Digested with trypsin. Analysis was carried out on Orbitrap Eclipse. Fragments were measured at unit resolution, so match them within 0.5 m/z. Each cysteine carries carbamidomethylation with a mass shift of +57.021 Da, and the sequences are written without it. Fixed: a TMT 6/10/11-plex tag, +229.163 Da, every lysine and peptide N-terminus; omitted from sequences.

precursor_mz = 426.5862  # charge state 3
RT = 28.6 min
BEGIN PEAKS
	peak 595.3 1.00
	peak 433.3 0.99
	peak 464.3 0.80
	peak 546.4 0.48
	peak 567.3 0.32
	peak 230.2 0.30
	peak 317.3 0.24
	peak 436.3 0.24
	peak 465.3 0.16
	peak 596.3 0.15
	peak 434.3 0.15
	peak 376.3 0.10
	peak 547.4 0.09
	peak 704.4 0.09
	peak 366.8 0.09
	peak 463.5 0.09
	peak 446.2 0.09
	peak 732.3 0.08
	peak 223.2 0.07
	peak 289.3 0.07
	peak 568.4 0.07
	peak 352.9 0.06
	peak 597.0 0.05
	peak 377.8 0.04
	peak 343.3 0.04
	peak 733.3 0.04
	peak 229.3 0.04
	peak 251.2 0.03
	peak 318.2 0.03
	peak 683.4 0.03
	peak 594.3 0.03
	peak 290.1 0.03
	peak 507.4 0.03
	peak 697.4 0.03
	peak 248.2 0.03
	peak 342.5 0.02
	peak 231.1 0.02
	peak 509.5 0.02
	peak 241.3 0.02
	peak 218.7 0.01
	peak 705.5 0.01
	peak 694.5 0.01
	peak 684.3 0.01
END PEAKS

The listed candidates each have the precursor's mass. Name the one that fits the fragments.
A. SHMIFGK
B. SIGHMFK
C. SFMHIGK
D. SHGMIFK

C, namely SFMHIGK. Matched b and y ions stand at 3 for A, 3 for B, 10 for C and 3 for D.

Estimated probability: 0.99
Peaks accounted for: 376.3 [y1 +K], 433.3 [y2 +G], 546.4 [y3 +I], 683.4 [y4 +H], 342.5 [y4²⁺], 317.3 [b1 +S], 464.3 [b2 +F], 595.3 [b3 +M], 732.3 [b4 +H], 366.8 [b4²⁺], 446.2 [b2-H2O], 289.3 [a1], 436.3 [a2], 567.3 [a3], 704.4 [a4], 434.3 [y2 M+1], 465.3 [b2 M+1], 547.4 [y3 M+1], 596.3 [b3 M+1], 684.3 [y4 M+1], 733.3 [b4 M+1]